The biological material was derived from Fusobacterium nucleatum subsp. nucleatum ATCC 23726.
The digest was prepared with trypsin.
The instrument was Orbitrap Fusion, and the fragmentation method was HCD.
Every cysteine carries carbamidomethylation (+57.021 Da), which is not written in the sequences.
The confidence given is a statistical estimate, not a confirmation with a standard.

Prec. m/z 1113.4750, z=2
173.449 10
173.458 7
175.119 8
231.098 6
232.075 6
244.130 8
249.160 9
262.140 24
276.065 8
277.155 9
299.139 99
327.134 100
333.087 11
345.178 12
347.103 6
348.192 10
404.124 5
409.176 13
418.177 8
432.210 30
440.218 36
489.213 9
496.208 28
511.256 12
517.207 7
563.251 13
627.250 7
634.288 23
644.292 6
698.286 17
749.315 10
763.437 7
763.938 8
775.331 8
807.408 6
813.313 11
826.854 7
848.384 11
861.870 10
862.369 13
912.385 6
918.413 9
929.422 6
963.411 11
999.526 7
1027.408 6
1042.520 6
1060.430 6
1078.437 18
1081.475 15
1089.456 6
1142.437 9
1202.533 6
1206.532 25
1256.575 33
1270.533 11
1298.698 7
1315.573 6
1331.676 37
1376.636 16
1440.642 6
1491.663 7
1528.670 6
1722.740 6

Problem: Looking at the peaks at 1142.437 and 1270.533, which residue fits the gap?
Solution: Gap of 128.096 observed, consistent with residue mass 128.095 for lysine (K).

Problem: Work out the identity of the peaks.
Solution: y2 262.140 | y3 409.176 | y4 496.208 | y5 627.250 | y6 698.286 | y7 813.313 | y8 912.385 | y9 1027.408 | y10 1142.437 | y11 1270.533 | y13 1440.642 | b2 327.134 | b3 440.218 | b4 511.256 | b13 1528.670 | y2-H2O 244.130 | y3-CH4SO 345.178 | y4-CH4SO 432.210 | y5-CH4SO 563.251 | y6-CH4SO 634.288 | y7-CH4SO 749.315 | y8-CH4SO 848.384 | y9-CH4SO 963.411 | y10-CH4SO 1078.437 | y11-CH4SO 1206.532 | y13-CH4SO 1376.636 | y14-CH4SO 1491.663 | y16-CH4SO 1722.740 | a2 299.139 | prec-CH4SO²⁺ 1081.475 | int AC 232.075 | int YL-CO 249.160 | int CD 276.065 | int YL 277.155 | int CDG 333.087 | int ACD 347.103 | int YLA 348.192 | int ACDG 404.124

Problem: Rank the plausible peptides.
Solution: YYLACDGIKDDVDAMSM[+15.9949]DK
Confidence in the match: confident
Other candidates: none

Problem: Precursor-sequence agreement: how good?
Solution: Against the calculated m/z of 1113.4736, the error is +1.3 ppm.

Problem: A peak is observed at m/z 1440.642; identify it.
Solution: The signal at m/z 1440.642 corresponds to y13, namely the last 13 residues (GIKDDVDAMSMDK), charge 1+.